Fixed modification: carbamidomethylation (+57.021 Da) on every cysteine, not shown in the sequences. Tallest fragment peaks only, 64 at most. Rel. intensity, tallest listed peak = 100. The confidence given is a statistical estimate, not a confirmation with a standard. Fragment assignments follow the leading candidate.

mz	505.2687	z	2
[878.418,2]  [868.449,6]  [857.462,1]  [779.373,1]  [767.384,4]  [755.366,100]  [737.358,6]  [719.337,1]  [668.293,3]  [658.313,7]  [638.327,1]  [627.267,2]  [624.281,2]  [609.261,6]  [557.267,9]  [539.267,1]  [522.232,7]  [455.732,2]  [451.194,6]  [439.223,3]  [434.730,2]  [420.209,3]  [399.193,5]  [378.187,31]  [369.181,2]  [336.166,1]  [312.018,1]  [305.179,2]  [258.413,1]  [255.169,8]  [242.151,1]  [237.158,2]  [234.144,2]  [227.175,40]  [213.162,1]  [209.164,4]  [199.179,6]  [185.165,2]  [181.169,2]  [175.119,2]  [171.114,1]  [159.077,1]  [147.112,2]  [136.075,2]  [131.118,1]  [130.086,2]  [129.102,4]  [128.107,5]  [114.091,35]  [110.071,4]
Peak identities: y1+ +K at 147.112 | y2+ +S at 234.144 | y3+ +A at 305.179 | y4+ +D at 420.209 | y5+ +H at 557.267 | y6+ +T at 658.313 | y7+ +P at 755.366 | y7++ at 378.187 | y8+ +L at 868.449 | y8++ at 434.730 | b2+ +(ac)-VL at 255.169 | y1-H2O+ at 129.102 | y1-NH3+ at 130.086 | y7-H2O+ at 737.358 | y7-H2O++ at 369.181 | b2-H2O+ at 237.158 | a1+ at 114.091 | a2+ at 227.175 | int AS at 159.077 | int PTH at 336.166 | int PTHD at 451.194 | int PTHDA at 522.232 | int PTHDAS at 609.261 | immonium H at 110.071
Putative peptide: (ac)-VLPTHDASK
Conf.: 99%
Next best: none
Modified residues: acetylation on the N-terminus
Calculated mass: 1008.5240 Da
Precursor error: -1.2 ppm
Intensity explained: 84%
Source protein: Filamin-A (FLNA, P21333)
Position in protein: 1539-1547
Observed mass: 1008.523 Da

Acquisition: This one is from Homo sapiens. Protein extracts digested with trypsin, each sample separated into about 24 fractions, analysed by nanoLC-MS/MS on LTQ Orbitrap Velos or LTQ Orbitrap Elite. Proteins were proteolysed with trypsin. The fragmentation method was HCD.